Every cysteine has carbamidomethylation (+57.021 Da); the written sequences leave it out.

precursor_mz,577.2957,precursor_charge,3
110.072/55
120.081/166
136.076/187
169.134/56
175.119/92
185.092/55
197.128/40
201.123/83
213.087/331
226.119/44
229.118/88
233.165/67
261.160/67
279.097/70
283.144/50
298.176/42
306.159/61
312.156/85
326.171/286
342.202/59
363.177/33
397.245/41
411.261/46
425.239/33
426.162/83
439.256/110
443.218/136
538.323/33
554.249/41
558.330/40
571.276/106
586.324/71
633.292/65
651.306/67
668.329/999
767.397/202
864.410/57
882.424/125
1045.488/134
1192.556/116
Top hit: VPDILFYDVPQHMR
Estimated confidence: 99%
Modifications: none; Theoretical neutral mass: 1728.8658 Da; Precursor mass error: -0.3 ppm
Marked peaks: y1 at 175.119 | y2 at 306.159 | y3 at 443.218 | y4 at 571.276 | y5 at 668.329 | y6 at 767.397 | y7 at 882.424 | y8 at 1045.488 | y9 at 1192.556 | b2 at 197.128 | b3 at 312.156 | b4 at 425.239 | b5 at 538.323 | y4-NH3 at 554.249 | y5-NH3 at 651.306 | y7-H2O at 864.410 | a2 at 169.134 | a4 at 397.245 | int(PD-CO) at 185.092 | int(DI-CO) at 201.123 | int(PD) at 213.087 | int(PQ) at 226.119 | int(DI) at 229.118 | int(LF-CO) at 233.165 | int(LF) at 261.160 | int(YD) at 279.097 | int(PDI) at 326.171 | int(DIL) at 342.202 | int(PQH) at 363.177 | int(FYD) at 426.162 | int(PDIL) at 439.256 | int(PDILF) at 586.324 | imm H at 110.072 | imm F at 120.081 | imm Y at 136.076

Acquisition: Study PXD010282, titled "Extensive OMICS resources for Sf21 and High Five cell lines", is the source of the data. Organisms in this study: Spodoptera frugiperda and Trichoplusia ni. Sample conditions: strain: Sf21; material: cells; extract: tryptic peptides, high pH reversed-phase prefractionated; method: MaxQuant Andromeda peak list, HCD FTMS. Proteolysis was carried out with trypsin. Note that fragments of known charge are reported as if singly charged.